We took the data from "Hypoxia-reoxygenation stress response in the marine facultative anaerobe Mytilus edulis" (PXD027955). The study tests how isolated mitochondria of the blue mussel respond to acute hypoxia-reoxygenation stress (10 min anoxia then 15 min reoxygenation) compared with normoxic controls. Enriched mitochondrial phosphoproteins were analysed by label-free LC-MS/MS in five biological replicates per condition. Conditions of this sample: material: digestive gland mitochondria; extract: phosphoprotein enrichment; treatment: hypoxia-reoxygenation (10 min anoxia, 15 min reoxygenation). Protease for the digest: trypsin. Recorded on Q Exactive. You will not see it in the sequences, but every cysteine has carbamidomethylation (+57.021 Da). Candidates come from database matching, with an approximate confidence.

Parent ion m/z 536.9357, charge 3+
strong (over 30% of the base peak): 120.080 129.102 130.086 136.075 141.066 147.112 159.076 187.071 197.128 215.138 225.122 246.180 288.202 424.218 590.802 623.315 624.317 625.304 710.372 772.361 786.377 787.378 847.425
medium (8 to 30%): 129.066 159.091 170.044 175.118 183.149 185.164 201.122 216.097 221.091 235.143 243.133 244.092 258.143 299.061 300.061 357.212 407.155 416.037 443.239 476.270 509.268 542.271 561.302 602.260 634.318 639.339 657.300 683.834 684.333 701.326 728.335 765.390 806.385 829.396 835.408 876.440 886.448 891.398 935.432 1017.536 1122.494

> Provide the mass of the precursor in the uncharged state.
The m/z less the proton mass (1.00728), all multiplied by 3, is 1607.785 Da.

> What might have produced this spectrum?
- ELGEYGLHAYTEVK (0.99)

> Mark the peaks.
129.102: y1-H2O, 130.086: y1-NH3, 136.075: immonium Y, 147.112: y1, 215.138: a2, 225.122: b2-H2O, 243.133: b2, 246.180: y2, 357.212: y3-H2O, 407.155: internal GEYG, 424.218: y7++, 476.270: y4, 509.268: y9++, 590.802: y10++, 639.339: y5, 683.834: y12++, 684.333: y12++ isotope, 710.372: y6, 847.425: y7, 1017.536: y9